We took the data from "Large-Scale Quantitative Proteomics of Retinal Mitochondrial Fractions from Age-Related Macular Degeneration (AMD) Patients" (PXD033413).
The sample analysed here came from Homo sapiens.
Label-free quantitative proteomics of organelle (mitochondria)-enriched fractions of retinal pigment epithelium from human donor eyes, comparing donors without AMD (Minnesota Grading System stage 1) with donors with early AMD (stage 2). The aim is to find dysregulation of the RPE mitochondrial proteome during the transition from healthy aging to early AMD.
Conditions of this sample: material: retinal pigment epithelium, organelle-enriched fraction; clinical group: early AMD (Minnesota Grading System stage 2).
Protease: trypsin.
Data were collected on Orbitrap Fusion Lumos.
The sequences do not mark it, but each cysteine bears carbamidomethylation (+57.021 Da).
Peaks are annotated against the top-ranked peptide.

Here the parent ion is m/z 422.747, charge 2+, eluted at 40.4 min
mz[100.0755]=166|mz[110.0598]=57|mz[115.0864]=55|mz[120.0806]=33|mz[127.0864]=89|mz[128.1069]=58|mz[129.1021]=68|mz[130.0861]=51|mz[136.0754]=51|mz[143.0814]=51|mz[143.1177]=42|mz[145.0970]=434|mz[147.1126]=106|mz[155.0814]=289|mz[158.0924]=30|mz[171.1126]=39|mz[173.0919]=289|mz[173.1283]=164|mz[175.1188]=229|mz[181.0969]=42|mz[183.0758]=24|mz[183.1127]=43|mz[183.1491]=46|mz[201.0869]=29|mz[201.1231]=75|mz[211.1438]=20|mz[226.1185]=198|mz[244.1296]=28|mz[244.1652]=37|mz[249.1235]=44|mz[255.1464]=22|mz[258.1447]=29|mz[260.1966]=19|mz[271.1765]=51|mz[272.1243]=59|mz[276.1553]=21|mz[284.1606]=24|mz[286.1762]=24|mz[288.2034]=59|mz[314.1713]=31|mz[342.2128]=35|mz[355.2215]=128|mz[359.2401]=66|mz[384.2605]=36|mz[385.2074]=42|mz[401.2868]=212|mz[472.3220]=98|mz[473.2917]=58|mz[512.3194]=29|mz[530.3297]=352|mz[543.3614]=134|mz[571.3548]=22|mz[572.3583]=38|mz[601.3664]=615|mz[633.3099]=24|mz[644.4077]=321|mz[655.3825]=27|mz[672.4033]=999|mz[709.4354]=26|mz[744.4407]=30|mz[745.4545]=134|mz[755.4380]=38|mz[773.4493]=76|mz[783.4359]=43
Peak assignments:
| m/z | ion |
|---|---|
| 175.1188 | y1 +R |
| 288.2034 | y2 +L |
| 401.2868 | y3 +L |
| 530.3297 | y4 +E |
| 601.3664 | y5 +A |
| 672.4033 | y6 +A |
| 773.4493 | y7 +T |
| 173.0919 | b2 +AT |
| 244.1296 | b3 +A |
| 158.0924 | y1-NH3 |
| 271.1765 | y2-NH3 |
| 384.2605 | y3-NH3 |
| 512.3194 | y4-H2O |
| 655.3825 | y6-NH3 |
| 755.4380 | y7-H2O |
| 155.0814 | b2-H2O |
| 226.1185 | b3-H2O |
| 145.0970 | a2 |
| 115.0864 | int AA-CO |
| 143.0814 | int AA |
| 183.0758 | int AE-H2O |
| 201.0869 | int AE |
| 272.1243 | int AAE |
| 314.1713 | int AEL |
| 385.2074 | int AAEL |
Match: ATAAELLR
Confidence in the match: 0.99
Formula: C36H65N11O12
Monoisotopic mass: 843.4814 Da
Intensity explained: 63%
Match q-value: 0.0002
Taxon: Homo sapiens
Measured neutral mass: 843.479 Da
Order not shown by the fragments: none